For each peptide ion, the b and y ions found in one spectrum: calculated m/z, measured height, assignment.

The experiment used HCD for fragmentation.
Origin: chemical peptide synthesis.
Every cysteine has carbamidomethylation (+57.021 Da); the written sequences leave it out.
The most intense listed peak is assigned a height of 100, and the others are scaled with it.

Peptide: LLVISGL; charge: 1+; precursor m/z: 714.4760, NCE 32
132.102:3 <y1>
189.123:5 <y2>
227.175:100 <b2>
276.155:15 <y3>
326.244:61 <b3>
389.239:10 <y4>
439.328:3 <b4>
488.308:1 <y5>
583.381:1 <b6>

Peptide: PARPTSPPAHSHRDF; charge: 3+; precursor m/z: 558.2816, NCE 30
305.669:10 <b6++>
325.198:10 <b3>
331.156:10 <y5++>
354.195:41 <b7++>
399.686:87 <y6++>
402.722:19 <b8++>
438.240:14 <b9++>
483.731:11 <y8++>
506.770:30 <b10++>
532.257:51 <y9++>
550.286:13 <b11++>
574.273:35 <y4>
610.331:71 <b6>
661.305:100 <y5>
674.823:15 <y12++>
788.392:6 <y14++>
798.364:49 <y6>
869.401:28 <y7>
875.473:95 <b9>
966.454:37 <y8>

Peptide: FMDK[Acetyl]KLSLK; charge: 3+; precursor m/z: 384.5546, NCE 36
147.113:100 <y1>
260.197:38 <y2>
347.229:52 <y3>
379.760:32 <y6++>
437.274:21 <y7++>
460.313:59 <y4>
502.794:8 <y8++>
588.408:47 <y5>
758.513:8 <y6>
873.540:22 <y7>